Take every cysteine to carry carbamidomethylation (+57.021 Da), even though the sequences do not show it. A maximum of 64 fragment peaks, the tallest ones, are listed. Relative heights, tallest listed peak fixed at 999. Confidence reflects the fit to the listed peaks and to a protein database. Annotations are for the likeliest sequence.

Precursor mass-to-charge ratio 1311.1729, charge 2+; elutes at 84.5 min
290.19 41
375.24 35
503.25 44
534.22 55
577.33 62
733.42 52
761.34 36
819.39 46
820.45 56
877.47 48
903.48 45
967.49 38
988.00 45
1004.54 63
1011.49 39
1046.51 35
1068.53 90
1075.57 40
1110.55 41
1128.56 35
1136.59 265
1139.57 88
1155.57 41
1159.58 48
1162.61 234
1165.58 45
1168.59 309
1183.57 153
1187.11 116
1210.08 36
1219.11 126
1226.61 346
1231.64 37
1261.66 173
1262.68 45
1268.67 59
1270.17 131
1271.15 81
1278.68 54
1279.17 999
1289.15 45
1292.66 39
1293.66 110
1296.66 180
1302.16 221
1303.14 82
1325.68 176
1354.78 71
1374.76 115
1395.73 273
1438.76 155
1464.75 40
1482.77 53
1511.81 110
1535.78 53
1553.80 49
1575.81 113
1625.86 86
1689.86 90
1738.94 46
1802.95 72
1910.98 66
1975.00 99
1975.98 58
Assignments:
375.24 → y3
577.33 → y5
733.42 → y7
820.45 → y8
967.49 → y9
1068.53 → y10
1139.57 → y11
1226.61 → y12
1325.68 → y13
1438.76 → y14
1575.81 → y15
1689.86 → y16
1802.95 → y17
1975.00 → y19
988.00 → y19^2
1168.59 → y22^2
1219.11 → y23^2
819.39 → b8
1046.51 → b10
1183.57 → b11
1296.66 → b12
1395.73 → b13
1482.77 → b14
1553.80 → b15
1004.54 → y10-64
1075.57 → y11-64
1162.61 → y12-64
1374.76 → y14-64
1511.81 → y15-64
1625.86 → y16-64
1738.94 → y17-64
1136.59 → y22-64^2
1159.58 → y22-18^2
1187.11 → y23-64^2
1210.08 → y23-18^2
1165.58 → b11-18
1464.75 → b14-18
1535.78 → b15-18
1268.67 → a12
1279.17 → prec-64^2
1302.16 → prec-18^2
534.22 → PTYGD internal
Call: LATPTYGDLNHLVSATM(ox)SGVTTSLR, 99%
PTMs: oxidation on M17 | Error: +5.6 ppm | Explained intensity: 80% | Backbone bonds with an ion: 16 of 24 | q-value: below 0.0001 | Residues whose order the peaks leave open: L1-A2, P4-Y6, G7-D8, G19-V20, S23-R25

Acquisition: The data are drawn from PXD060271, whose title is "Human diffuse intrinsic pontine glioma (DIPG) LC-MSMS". Sample origin: Homo sapiens. Conditions of this sample: material: cells; extract: anti-Flag immunoprecipitation. Protease: trypsin. Mass spectrometer: Q Exactive HF. Fragmentation method: HCD.